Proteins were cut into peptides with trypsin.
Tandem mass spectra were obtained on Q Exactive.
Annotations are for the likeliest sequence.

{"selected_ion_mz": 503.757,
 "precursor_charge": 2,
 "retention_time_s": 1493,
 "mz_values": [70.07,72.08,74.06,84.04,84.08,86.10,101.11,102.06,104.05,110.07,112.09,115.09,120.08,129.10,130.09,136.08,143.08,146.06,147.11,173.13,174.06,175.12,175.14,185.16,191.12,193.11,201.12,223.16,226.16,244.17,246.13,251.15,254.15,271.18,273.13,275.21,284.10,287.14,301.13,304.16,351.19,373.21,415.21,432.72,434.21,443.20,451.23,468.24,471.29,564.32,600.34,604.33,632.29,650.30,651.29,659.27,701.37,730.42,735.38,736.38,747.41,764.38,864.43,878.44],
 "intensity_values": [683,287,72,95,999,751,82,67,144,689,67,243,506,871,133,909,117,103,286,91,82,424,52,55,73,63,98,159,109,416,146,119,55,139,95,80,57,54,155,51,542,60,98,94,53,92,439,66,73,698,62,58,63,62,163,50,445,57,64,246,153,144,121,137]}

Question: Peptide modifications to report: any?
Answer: No, nothing to report.

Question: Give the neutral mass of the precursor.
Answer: M = (m/z − 1.00728) × 2 = 1005.499 Da.

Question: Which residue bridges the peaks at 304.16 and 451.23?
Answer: The match is phenylalanine (F): gap 147.07, residue mass 147.07.

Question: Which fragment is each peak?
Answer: [(175.12, "y1"), (304.16, "y2"), (451.23, "y3"), (564.32, "y4"), (701.37, "y5"), (351.19, "y5²⁺"), (864.43, "y6"), (432.72, "y6²⁺"), (468.24, "y7²⁺"), (143.08, "b2"), (443.20, "b4"), (287.14, "y2-NH3"), (434.21, "y3-NH3"), (115.09, "a2"), (415.21, "a4"), (223.16, "internal HI-CO"), (251.15, "internal HI"), (273.13, "internal YH-CO"), (301.13, "internal YH"), (84.04, "immonium E-H2O"), (86.10, "immonium L/I"), (102.06, "immonium E"), (110.07, "immonium H"), (112.09, "immonium R-NH3"), (120.08, "immonium F"), (136.08, "immonium Y")]

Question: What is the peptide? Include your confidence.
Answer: AAYHIFER - 0.99